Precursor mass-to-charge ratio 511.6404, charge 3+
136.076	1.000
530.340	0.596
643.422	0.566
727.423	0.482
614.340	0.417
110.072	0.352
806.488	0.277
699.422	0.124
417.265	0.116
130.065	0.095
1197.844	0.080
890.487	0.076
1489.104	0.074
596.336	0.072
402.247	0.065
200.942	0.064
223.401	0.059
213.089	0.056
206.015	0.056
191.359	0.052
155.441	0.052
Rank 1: RALWSLYLLNRK
Match probability: 0.90
Molecular formula: C72H117N21O16
Theoretical neutral mass: 1531.8987 Da
Precursor error: +0.4 ppm
Matched intensity: 72%
Bond coverage: 4 of 11
Organism: Nitrososphaera viennensis
Neutral mass: 1531.899 Da
Peaks accounted for: immonium Y = 136.076 | y4 = 530.340 | y5 = 643.422 | b6 = 727.423 | b5 = 614.340 | y6 = 806.488 | b7 = 890.487

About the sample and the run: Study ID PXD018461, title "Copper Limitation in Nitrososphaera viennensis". The sample derives from Nitrososphaera viennensis EN76. Sample details: strain: EN76; material: cells; treatment: copper limitation (TETA chelator); time: 13 days; extract: TRIzol protein extract. The peptides result from digestion with trypsin. Instrument = Q Exactive Plus. Note that fragments of known charge are reported as if singly charged.